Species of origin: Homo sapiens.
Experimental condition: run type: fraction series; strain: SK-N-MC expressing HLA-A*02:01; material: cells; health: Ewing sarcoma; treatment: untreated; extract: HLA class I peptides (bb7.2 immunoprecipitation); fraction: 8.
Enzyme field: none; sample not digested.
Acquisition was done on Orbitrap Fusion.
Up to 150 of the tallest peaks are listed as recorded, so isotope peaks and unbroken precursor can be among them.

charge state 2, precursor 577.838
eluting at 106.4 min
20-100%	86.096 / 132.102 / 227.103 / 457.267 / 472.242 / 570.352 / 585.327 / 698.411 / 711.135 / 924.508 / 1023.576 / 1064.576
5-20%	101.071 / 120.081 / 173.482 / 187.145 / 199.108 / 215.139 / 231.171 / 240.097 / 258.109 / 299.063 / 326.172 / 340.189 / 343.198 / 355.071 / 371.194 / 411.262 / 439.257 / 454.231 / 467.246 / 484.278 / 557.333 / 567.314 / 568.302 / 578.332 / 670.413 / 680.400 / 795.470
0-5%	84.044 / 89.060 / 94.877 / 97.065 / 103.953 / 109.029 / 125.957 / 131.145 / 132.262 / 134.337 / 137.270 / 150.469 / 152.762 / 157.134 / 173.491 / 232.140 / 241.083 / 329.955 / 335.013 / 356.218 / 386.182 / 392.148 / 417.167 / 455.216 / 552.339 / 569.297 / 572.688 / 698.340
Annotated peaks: 132.102 y1 +L | 231.171 y2 +V | 457.267 y4 +PE | 570.352 y5 +L | 215.139 b2 +TL | 343.198 b3 +Q | 472.242 b4 +E | 585.327 b5 +I | 698.411 b6 +L | 795.470 b7 +P | 924.508 b8 +E | 1023.576 b9 +V | 439.257 y4-H2O | 552.339 y5-H2O | 326.172 b3-NH3 | 454.231 b4-H2O | 455.216 b4-NH3 | 567.314 b5-H2O | 568.302 b5-NH3 | 680.400 b6-H2O | 187.145 a2 | 557.333 a5 | 670.413 a6 | 199.108 int PE-CO | 227.103 int PE | 240.097 int QE-H2O | 258.109 int QE | 340.189 int LPE | 356.218 int EIL | 371.194 int LQE | 484.278 int LQEI | 84.044 immonium E-H2O | 86.096 immonium L/I | 101.071 immonium Q
Best match: TLQEILPEVL
How sure: very high
Close rivals: none
Formula: C53H91N11O17 | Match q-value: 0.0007 | Protein: Myb-binding protein 1A (MYBBP1A, Q9BQG0) | Taxon: Homo sapiens | Observed mass: 1153.661 Da | Order not fixed by the main ion series: T1-L2